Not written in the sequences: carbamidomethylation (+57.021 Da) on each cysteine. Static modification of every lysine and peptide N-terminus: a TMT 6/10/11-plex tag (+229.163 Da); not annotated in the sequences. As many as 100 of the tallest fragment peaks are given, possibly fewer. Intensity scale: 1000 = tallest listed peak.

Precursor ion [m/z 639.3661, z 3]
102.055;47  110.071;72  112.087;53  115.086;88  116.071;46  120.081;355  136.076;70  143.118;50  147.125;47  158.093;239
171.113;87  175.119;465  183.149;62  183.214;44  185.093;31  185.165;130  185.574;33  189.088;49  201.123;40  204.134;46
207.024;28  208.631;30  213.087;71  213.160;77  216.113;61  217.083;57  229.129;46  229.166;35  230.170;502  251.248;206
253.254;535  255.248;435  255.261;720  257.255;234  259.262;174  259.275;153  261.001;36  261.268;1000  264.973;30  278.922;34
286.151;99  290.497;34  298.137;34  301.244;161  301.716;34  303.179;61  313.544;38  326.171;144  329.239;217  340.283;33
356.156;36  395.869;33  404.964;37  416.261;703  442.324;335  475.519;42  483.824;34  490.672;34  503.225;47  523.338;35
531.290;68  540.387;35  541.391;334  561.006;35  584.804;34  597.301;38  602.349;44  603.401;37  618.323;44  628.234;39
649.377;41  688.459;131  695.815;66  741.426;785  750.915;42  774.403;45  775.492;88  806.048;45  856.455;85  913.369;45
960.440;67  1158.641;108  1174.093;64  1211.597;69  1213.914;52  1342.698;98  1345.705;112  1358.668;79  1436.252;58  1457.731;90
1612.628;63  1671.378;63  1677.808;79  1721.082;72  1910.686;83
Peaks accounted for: y7 = 741.43, y4 = 416.26, cleaved tag = 230.17, y1 = 175.12, Imm-F = 120.08, b2 = 442.32, b3 = 541.39, y1-NH3 = 158.09, b1 = 329.24, a1 = 301.24, internal DPL = 326.17, b4 = 688.46, b8-NH3 = 1158.64, y3-NH3 = 286.15, y13-NH3 = 1457.73, b5 = 775.49, y8 = 856.46, y12-NH3 = 1358.67, y11-NH3 = 1211.60, y5 = 531.29, y3 = 303.18, Imm-R-NH3 = 112.09, Imm-E = 102.06, y2-NH3 = 229.13, b11 2+ = 750.92, y4 2+ = 208.63
Best match: VLVFSERDPLDIGAR
Estimated probability: 99%
PTMs: only the fixed ones
Calculated monoisotopic mass: 1915.0730 Da
Precursor mass error: +1.8 ppm
Cleavages seen: 11 of 14
From protein: Apple domain-containing protein (MGAL_10B049696, A0A8B6CCQ6)
Residues: 1317-1331
Taxon: Mytilus galloprovincialis
Measured neutral mass: 1915.076 Da

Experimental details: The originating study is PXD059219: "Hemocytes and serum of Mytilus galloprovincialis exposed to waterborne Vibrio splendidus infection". The sample was prepared from Mytilus galloprovincialis. Mediterranean mussels were challenged with waterborne Vibrio splendidus for 24 hours and hemolymph proteomes were compared with unchallenged controls. Hemocytes and serum were analysed separately, each as a TMT 10-plex of 5 control and 5 infected pools, fractionated into 8 high-pH fractions. Recorded for this sample: run type: fraction series; material: hemocytes; tmt mix: 5 control and 5 Vibrio splendidus infected pools; fraction: high pH fraction 6. The proteins underwent trypsin digestion. Instrument used: LTQ Orbitrap Elite.